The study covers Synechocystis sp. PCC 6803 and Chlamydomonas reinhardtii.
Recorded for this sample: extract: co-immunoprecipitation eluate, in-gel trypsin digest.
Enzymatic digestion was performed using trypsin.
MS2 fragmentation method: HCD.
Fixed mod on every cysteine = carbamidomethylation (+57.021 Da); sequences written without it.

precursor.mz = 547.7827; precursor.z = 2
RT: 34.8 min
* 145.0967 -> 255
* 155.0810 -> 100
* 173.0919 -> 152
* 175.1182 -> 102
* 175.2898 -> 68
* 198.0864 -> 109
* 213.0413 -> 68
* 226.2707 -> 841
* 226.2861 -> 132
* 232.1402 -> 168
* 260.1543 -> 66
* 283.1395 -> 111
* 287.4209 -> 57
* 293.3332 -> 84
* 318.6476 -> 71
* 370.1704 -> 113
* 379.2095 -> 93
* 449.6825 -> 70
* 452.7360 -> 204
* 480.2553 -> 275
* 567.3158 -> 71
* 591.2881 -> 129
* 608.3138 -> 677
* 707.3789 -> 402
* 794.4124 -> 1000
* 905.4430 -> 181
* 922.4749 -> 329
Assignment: ATQSVQTFGR [99%]
PTMs: none; Monoisotopic mass: 1093.5516 Da; Bonds covered: 8 of 9; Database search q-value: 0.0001; Source protein: Small ribosomal subunit protein uS9c (CHLRE_13g573351v5, A8HSU7); Position in protein: 2-11; Precursor neutral mass: 1093.551 Da
Labelled peaks:
  145.0967 a2
  155.0810 b2-H2O
  173.0919 b2
  175.1182 y1
  232.1402 y2
  283.1395 b3-H2O
  370.1704 b4-H2O
  379.2095 y3
  452.7360 y8-H2O++
  480.2553 y4
  591.2881 y5-NH3
  608.3138 y5
  707.3789 y6
  794.4124 y7
  905.4430 y8-NH3
  922.4749 y8